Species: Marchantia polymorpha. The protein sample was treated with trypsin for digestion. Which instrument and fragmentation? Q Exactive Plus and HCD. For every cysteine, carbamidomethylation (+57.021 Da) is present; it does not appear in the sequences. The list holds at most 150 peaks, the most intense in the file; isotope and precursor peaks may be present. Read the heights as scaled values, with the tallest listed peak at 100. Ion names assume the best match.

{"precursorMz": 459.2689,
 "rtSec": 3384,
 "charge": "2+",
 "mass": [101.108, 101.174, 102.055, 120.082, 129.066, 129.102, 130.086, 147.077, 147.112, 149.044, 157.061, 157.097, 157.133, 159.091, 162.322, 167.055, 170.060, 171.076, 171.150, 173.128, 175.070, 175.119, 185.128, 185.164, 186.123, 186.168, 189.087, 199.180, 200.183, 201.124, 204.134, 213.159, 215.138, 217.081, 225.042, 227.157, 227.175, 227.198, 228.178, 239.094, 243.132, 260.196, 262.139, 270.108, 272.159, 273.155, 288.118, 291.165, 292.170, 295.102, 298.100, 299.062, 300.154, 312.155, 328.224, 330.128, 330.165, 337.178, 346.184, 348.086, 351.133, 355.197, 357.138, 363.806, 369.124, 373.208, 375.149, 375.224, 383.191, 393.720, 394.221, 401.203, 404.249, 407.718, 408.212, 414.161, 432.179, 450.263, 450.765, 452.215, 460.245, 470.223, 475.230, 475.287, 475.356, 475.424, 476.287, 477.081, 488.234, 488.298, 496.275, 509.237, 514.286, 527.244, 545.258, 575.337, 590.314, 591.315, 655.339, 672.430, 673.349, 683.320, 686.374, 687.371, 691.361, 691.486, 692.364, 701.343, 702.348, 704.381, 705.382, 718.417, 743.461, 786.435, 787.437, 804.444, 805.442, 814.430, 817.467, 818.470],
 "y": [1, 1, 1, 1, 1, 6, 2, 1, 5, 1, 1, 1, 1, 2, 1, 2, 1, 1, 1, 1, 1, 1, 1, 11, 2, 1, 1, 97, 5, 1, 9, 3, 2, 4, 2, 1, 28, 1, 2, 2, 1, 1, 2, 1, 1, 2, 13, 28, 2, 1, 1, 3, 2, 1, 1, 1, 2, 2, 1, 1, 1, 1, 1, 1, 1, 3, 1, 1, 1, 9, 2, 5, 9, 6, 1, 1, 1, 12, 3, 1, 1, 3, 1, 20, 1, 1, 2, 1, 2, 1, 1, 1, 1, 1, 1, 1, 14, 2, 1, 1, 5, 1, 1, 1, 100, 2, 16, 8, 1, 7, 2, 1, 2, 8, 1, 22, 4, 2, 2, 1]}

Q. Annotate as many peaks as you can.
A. y1 147.11, y2 204.13, y3 291.17, y4 404.25, y5 475.29, y6 590.31, y7 691.36, y7++ 346.18, y8 804.44, b2 227.18, b3 328.22, b5 514.29, y1-H2O 129.10, y1-NH3 130.09, y2-H2O 186.12, y3-H2O 273.16, y7-H2O 673.35, y7-H2O++ 337.18, y8-H2O 786.44, y8-H2O++ 393.72, b5-H2O 496.28, a2 199.18, precursor-H2O++ 450.26, int AL-CO 157.13, int LS-CO 173.13, int AL 185.13, int TD-CO 189.09, int LS 201.12, int LT 215.14, int TD 217.08, int TDA-H2O 270.11, int ALS 272.16, int TDA 288.12, int DAL 300.15, int LTD-H2O 312.16, int LTD 330.17, int LTDA 401.20, imm K 101.11, a2 13C 200.18, b2 13C 228.18, y3 13C 292.17, y8-H2O++ 13C 394.22, precursor-H2O++ 13C 450.77, y5 13C 476.29, y6 13C 591.32, y7 13C 692.36, y8-H2O 13C 787.44, y8 13C 805.44

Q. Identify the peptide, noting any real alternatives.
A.
#1 LLTDALSGK (confidence 0.99)

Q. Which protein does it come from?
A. Probable alanine--tRNA ligase, chloroplastic (AXG93_1864s1150, A0A176WPA5), residues 461 to 469; it is shared, with other genes numbering 1.

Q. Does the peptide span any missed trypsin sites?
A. The peptide contains none.